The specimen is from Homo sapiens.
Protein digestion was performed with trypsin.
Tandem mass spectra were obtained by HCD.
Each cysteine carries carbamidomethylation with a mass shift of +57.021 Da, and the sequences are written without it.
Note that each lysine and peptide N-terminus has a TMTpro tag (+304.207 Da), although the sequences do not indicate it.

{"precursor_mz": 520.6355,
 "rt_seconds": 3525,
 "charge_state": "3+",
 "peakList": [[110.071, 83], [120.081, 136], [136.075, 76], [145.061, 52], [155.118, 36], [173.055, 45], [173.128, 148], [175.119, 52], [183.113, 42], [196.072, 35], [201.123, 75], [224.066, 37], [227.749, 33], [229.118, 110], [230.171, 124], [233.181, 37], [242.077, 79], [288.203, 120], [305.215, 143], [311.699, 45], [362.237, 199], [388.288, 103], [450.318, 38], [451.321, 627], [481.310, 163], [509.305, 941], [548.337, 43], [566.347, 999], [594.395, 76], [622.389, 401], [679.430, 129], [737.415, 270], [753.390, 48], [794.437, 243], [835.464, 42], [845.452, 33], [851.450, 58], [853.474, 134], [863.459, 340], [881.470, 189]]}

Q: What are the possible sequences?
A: GFLDGSLDK, very high

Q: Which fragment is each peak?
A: 120.081 = imm F, 145.061 = int GS, 173.055 = int DG, 173.128 = int SL-CO, 183.113 = int SL-H2O, 201.123 = int SL, 229.118 = int LD, 305.215 = cleaved tag, 362.237 = b1, 451.321 = y1, 481.310 = a2, 509.305 = b2, 548.337 = y2-H2O, 566.347 = y2, 594.395 = a3, 622.389 = b3, 679.430 = y3, 737.415 = b4, 794.437 = b5, 853.474 = a6, 863.459 = b6-H2O, 881.470 = b6

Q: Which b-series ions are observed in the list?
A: b1, b2, b3, b4, b5 and b6.

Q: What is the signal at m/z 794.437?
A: The ion observed at m/z 794.437 is b5. It represents the first 5 residues (GFLDG), charge 1+.